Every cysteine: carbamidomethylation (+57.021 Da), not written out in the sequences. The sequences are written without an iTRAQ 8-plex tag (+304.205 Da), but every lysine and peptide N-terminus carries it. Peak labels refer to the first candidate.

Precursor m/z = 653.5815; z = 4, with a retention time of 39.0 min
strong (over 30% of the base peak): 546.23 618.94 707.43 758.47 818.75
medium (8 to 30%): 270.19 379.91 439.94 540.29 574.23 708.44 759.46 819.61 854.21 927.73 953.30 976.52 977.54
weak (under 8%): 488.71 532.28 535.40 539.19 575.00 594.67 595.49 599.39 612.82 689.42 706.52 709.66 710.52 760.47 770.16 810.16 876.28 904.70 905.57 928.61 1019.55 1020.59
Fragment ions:
532.28 y4
758.47 y6
379.91 y6++
905.57 y7
1019.55 y8
770.16 y10++
818.75 y11++
546.23 y11+++
876.28 y12++
904.70 y13++
953.30 y14++
535.40 b2
707.43 b4
976.52 b7
854.21 b11++
927.73 b12++
540.29 y11-H2O+++
689.42 b4-H2O
708.44 b4 isotope
759.46 y6 isotope
977.54 b7 isotope
Possible peptides:
* TEGDPGDPSKNFPEVEER - 99%
PTMs: only the fixed ones
Molecular formula: C98[13C]14H175N29[15N]2O40
Calculated monoisotopic mass: 2610.3023 Da
Matched intensity: 66%
Observed mass: 2610.297 Da
Stretches of unproven order: T1-E2, G3-D4, S9-K10, P13-E14, V15-R18

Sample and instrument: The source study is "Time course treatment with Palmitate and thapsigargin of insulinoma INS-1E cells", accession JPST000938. In terms of species, the sample is from Rattus rattus. The sample: material: INS-1E insulinoma cells; strain: INS-1E. Digested with trypsin. The peptide ions were fragmented by CID; the mass spectrometer was LTQ Orbitrap Velos. Fragment masses are of low resolution, good to about 0.5 m/z.